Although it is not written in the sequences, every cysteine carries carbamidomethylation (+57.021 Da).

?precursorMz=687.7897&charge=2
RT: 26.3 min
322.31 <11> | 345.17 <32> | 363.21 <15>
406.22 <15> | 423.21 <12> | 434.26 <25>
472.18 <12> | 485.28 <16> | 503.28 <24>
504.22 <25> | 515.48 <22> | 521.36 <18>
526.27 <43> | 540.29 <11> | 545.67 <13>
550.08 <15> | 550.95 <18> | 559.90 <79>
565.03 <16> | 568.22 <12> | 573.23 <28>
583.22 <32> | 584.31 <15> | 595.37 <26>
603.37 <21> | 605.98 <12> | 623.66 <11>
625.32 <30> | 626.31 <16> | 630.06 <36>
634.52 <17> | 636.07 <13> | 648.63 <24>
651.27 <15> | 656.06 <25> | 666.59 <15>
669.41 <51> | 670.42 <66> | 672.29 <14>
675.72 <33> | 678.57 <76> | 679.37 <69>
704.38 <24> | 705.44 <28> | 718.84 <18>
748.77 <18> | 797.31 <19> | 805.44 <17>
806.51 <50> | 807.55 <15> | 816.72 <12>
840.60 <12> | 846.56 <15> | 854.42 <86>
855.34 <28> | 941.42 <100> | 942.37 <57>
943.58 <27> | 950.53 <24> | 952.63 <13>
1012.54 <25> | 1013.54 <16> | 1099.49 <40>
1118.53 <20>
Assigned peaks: b4-18 (345.17) | b4 (363.21) | a5 or y3-17 (406.22) | y3 (423.21) | b5 (434.26) | b6-18 (503.28) | b6 (521.36) | y4 (583.22) | y4 isotope (584.31) | p-18^2 (678.57) | y6 (797.31) | y7 (854.42) | y7 isotope (855.34) | y8 (941.42) | y8 isotope (942.37) | y9 (1012.54) | y9 isotope (1013.54) | y10 (1099.49)
Assignment: FGASASGDVCM(ox)EK [99%]
PTMs: oxidation on M11
Monoisotopic mass: 1373.5592 Da
Mass error: +4.1 ppm
Bonds covered: 7 of 12
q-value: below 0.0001
Measured neutral mass: 1373.565 Da
Order not fixed by the main ion series: F1-A3, D8-V9, M11-K13

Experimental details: Source species: Cutibacterium granulosum DSM 20700. The protease used was trypsin. These are CID spectra acquired on Orbitrap Fusion Lumos. Expect fragment mass errors of up to 0.5 m/z.